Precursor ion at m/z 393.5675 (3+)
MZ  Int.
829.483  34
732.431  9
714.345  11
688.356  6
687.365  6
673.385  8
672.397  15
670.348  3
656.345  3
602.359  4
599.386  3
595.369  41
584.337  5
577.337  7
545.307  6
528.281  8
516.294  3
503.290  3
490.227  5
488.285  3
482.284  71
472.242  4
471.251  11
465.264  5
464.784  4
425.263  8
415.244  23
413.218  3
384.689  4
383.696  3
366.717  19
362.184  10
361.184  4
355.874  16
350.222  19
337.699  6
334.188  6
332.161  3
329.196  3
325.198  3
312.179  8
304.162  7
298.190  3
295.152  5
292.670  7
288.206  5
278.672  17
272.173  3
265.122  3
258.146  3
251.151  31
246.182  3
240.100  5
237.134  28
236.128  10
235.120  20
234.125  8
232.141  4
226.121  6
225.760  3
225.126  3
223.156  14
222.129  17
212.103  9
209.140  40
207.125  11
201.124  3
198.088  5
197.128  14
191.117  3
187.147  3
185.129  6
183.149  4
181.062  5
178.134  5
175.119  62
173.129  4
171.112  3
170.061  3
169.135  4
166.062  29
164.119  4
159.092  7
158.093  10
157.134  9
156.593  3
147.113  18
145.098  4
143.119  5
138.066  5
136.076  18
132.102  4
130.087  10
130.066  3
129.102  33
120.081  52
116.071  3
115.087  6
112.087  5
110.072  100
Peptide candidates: {"IHVPHIGLHR": 0.99}
Modified residues: none | Chemical formula: C54H87N19O11 | Explained intensity: 57% | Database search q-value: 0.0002 | Precursor neutral mass: 1177.681 Da | Order taken from the database: none
Interpreted peaks:
imm(H)	110.072
imm(R-17)	112.087
internal IG-28	143.119
y2^2+	156.593
y1-17	158.093
internal VP-28	169.135
internal IG	171.112
y1	175.119
internal VP	197.128
internal PH-28	207.125
internal HV-28	209.140
a2	223.156
internal PH	235.120
internal HV	237.134
b2	251.151
b5^2+	292.670
y2-17	295.152
y5^2+	298.190
y2	312.179
internal HVP	334.188
b3	350.222
y9^3+	355.874
y6^2+	366.717
y7^2+	415.244
y3	425.263
y8^2+	464.784
y4-17	465.264
internal HVPH	471.251
y4	482.284
b5	584.337
y5	595.369
y6	732.431
y7	829.483

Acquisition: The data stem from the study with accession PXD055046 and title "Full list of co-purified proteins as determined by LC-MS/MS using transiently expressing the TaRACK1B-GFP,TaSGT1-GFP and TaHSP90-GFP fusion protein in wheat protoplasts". Sample: Triticum aestivum. The sample: material: protoplasts; genotype: transient expression of TaSGT1-GFP; treatment: bait TaSGT1-GFP; time: 16 h after transfection; extract: immunoprecipitation eluate. The digestion used trypsin. Fragmentation method: HCD.